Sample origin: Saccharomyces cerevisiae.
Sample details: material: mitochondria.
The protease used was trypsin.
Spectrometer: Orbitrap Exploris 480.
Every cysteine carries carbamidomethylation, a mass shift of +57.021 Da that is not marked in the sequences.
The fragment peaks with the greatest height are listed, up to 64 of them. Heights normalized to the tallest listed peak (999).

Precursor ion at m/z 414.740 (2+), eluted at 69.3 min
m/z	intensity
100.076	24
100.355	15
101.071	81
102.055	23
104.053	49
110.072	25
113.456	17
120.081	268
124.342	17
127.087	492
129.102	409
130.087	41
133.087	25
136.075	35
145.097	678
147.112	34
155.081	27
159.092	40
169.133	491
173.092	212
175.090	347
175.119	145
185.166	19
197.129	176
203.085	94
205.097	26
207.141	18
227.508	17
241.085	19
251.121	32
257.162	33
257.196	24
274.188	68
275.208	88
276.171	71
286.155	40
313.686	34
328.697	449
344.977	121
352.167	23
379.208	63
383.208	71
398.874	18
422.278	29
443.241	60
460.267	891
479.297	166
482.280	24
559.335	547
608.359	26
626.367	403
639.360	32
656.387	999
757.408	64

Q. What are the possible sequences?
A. TAPVWVR [99%]

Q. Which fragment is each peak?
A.
* 175.119 = y1
* 274.188 = y2
* 460.267 = y3
* 559.335 = y4
* 656.387 = y5
* 328.697 = y5++
* 173.092 = b2
* 257.162 = y2-NH3
* 443.241 = y3-NH3
* 639.360 = y5-NH3
* 155.081 = b2-H2O
* 145.097 = a2
* 169.133 = int. PV-CO
* 197.129 = int. PV
* 286.155 = int. VW
* 383.208 = int. PVW
* 159.092 = W immonium
Another precursor seems to contribute: AMFGFKK, 2+, precursor 414.72. Ions: y1 147.112, b2 203.085, y2 275.208, y3 422.278, y4 479.297, y5 626.367, y6 757.408